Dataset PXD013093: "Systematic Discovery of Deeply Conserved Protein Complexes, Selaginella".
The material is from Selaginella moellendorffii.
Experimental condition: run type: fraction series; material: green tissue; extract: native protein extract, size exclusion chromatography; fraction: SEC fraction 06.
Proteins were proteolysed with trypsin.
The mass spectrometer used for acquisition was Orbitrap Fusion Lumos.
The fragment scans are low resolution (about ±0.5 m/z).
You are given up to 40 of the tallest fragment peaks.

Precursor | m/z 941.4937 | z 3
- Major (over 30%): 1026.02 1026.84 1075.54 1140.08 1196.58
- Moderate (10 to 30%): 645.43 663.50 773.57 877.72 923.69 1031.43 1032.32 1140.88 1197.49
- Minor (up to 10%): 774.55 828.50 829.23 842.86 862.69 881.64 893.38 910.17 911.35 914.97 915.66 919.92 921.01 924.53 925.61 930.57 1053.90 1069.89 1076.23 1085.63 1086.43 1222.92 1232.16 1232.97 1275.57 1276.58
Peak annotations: [(1085.63, "y9"), (828.50, "y14++"), (1026.02, "y18++"), (1075.54, "y19++"), (1140.08, "y20++"), (1196.58, "y21++"), (773.57, "b8"), (919.92, "b18++"), (774.55, "b8 13C"), (1086.43, "y9 13C")]
Sequences that fit:
#1 SGESALEVPIAIRPTSETVM(+15.99)YPIFAK | 90%
PTMs: oxidation on M20
Intensity explained: 51%
Precursor neutral mass: 2821.459 Da
Order taken from the database: S1-A5, P9-I12, R13-E17, V19-K26